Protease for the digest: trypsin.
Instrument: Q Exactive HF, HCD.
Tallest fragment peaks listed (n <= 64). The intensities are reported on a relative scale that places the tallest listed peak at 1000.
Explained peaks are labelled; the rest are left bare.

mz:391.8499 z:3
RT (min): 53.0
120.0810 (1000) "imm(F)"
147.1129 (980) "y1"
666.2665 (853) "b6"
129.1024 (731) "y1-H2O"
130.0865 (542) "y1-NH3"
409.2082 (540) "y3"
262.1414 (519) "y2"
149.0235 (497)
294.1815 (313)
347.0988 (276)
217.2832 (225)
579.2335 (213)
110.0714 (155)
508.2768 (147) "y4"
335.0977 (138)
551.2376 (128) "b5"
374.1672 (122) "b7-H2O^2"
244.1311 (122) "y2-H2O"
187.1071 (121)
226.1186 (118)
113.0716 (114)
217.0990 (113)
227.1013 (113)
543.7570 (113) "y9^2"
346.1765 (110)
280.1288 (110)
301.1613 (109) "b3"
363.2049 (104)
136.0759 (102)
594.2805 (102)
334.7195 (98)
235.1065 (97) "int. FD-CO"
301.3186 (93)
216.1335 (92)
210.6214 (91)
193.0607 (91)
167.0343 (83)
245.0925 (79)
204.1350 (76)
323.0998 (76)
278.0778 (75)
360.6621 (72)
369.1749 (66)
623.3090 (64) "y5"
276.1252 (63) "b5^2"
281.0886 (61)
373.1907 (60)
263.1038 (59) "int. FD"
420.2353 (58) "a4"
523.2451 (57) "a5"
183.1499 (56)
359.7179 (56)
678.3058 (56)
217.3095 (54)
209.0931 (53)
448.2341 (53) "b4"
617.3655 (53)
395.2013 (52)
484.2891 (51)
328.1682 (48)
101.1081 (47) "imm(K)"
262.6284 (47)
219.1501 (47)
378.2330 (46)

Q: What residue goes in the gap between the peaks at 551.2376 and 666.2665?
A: The match is aspartate (D): gap 115.0289, residue mass 115.0269.

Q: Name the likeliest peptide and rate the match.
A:
1. SGRFCDVFDK	0.99

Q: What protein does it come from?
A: Vacuolar protein sorting-associated protein 11 homolog (Vps11, Q91W86), residues 656 to 665.

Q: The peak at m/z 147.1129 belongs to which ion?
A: The identity of the m/z 147.1129 peak is y1: the last residue (K), charge 1+.